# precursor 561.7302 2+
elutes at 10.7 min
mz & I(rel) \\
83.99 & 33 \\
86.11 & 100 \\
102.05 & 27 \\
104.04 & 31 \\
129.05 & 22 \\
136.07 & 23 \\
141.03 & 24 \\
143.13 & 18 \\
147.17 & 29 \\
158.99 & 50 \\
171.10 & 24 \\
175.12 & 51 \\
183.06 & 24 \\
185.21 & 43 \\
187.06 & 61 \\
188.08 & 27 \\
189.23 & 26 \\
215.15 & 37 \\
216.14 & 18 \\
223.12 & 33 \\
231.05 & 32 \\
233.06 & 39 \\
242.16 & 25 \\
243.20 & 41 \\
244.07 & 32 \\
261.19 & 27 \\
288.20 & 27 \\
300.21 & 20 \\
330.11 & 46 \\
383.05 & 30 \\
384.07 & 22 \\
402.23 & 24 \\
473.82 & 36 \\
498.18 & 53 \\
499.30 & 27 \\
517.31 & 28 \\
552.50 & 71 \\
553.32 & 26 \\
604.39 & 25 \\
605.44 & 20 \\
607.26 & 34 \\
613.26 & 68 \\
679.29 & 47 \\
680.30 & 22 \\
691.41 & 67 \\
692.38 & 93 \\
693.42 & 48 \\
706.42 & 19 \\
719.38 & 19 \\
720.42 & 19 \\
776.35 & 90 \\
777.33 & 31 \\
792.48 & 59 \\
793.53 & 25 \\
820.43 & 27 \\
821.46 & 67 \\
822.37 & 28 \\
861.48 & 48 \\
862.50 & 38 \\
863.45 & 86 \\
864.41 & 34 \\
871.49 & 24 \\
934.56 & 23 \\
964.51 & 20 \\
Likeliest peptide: ASTSYDYC(cam)R
Certainty: very strong
Chemical formula: C46H67N13O18S; Calculated mass: 1121.4448 Da; Error: +1.0 ppm; Bonds covered: 6 of 8; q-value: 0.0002; From protein: Bone marrow stromal antigen 2 (BST2, Q10589); Observed mass: 1121.446 Da; Stretches of unproven order: A1-S2, Y7-C8
Annotated peaks: 175.12 [y1] | 498.18 [y3] | 613.26 [y4] | 776.35 [y5] | 863.45 [y6] | 964.51 [y7] | 158.99 [b2] | 141.03 [b2-H2O] | 242.16 [b3-H2O] | 607.26 [b6-H2O] | 552.50 [precursor-H2O²⁺] | 136.07 [Imm-Y] | 777.33 [y5 M+1] | 864.41 [y6 M+1]

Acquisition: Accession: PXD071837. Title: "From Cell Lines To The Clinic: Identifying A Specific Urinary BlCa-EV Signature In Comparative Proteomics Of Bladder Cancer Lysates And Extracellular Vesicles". The sample was prepared from Homo sapiens. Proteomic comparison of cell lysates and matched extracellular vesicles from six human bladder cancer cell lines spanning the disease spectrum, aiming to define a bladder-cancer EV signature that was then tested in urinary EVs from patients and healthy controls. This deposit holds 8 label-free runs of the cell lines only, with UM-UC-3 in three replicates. Enzymatic digestion was performed using trypsin. The instrument was Orbitrap Eclipse, and the fragmentation method was HCD. Expect fragment mass errors of up to 0.5 m/z.